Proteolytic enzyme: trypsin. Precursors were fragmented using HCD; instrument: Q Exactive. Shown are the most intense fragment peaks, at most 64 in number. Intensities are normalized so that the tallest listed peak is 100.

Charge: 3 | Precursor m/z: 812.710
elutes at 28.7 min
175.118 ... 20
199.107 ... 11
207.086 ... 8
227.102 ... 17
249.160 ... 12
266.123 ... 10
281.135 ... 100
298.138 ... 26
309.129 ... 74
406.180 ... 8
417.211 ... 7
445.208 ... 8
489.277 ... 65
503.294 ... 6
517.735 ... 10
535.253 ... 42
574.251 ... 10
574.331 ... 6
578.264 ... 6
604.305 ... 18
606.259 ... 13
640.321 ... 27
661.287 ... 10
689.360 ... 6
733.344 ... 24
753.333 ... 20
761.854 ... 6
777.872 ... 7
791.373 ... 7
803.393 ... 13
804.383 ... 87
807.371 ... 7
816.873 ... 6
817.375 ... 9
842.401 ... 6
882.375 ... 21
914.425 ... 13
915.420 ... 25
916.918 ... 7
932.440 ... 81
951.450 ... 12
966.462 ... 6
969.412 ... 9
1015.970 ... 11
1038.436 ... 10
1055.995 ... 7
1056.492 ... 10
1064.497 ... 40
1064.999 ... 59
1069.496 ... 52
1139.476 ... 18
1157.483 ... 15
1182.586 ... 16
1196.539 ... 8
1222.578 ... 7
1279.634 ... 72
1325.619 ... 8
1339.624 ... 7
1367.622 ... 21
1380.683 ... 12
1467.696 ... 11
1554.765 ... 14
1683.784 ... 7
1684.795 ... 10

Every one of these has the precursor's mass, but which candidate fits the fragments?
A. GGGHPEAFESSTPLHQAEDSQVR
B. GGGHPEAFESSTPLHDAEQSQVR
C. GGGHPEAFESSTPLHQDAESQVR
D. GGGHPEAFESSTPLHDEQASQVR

Option A: GGGHPEAFESSTPLHQAEDSQVR. b and y ions matched: 30 for A, 25 for B, 28 for C and 25 for D.

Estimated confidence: confident, 99%
Explained peaks: 175.118 (y(1)) | 489.277 (y(4)) | 604.305 (y(5)) | 733.344 (y(6)) | 804.383 (y(7)) | 932.440 (y(8)) | 1069.496 (y(9)) | 535.253 (y(9)^2+) | 1182.586 (y(10)) | 1279.634 (y(11)) | 640.321 (y(11)^2+) | 1380.683 (y(12)) | 1467.696 (y(13)) | 1554.765 (y(14)) | 777.872 (y(14)^2+) | 1683.784 (y(15)) | 842.401 (y(15)^2+) | 951.450 (y(17)^2+) | 1015.970 (y(18)^2+) | 1064.497 (y(19)^2+) | 309.129 (b(4)) | 406.180 (b(5)) | 606.259 (b(7)) | 753.333 (b(8)) | 882.375 (b(9)) | 969.412 (b(10)) | 1157.483 (b(12)) | 1367.622 (b(14)) | 816.873 (b(16)^2+) | 916.918 (b(18)^2+) | 914.425 (y(8)-H2O) | 915.420 (y(8)-NH3) | 1055.995 (y(19)-NH3^2+) | 1038.436 (b(11)-H2O) | 1139.476 (b(12)-H2O) | 281.135 (a(4)) | 578.264 (a(7)) | 1339.624 (a(14)) | 199.107 (internal-TP) | 227.102 (internal-PE) | 266.123 (internal-HQ) | 298.138 (internal-PEA) | 445.208 (internal-PEAF) | 574.251 (internal-PEAFE) | 817.375 (b(16)^2+ isotope) | 1056.492 (y(19)-NH3^2+ isotope) | 1064.999 (y(19)^2+ isotope) | 1684.795 (y(15) isotope)